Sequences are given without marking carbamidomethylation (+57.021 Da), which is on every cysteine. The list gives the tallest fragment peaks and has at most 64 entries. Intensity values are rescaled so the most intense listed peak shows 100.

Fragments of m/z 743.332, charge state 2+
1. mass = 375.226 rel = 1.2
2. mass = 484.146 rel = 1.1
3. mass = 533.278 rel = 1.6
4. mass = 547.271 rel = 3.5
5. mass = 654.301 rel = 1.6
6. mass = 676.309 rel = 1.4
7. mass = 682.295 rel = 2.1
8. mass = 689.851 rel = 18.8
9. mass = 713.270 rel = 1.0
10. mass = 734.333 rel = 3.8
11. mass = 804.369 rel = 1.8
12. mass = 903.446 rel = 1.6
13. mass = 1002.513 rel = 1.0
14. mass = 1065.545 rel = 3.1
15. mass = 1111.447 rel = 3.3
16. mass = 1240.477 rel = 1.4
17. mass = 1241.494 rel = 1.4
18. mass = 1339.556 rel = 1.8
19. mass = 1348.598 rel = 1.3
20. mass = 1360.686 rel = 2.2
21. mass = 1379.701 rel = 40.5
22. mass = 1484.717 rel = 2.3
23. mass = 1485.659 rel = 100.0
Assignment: HGCEVVQEGDEVK (0.90)
Molecular formula: C60H96N18O24S
Calculated mass: 1484.6566 Da
Matched intensity: 64%
Backbone bonds with an ion: 9 of 12
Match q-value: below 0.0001
Neutral mass: 1484.649 Da
Residues the ladder does not order: G2-E4, G9-D10
Assigned peaks: 375.23 [y3]; 547.27 [y5]; 676.31 [y6]; 804.37 [y7]; 903.45 [y8]; 1002.51 [y9]; 1348.60 [y12]; 682.30 [b6]; 1111.45 [b10]; 1240.48 [b11]; 1339.56 [b12]; 654.30 [a6]; 734.33 [precursor-H2O^2]; 1485.66 [precursor]

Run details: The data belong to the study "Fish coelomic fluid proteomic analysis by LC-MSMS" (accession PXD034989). The protease here was trypsin. Measurements were performed with timsTOF Pro as the instrument.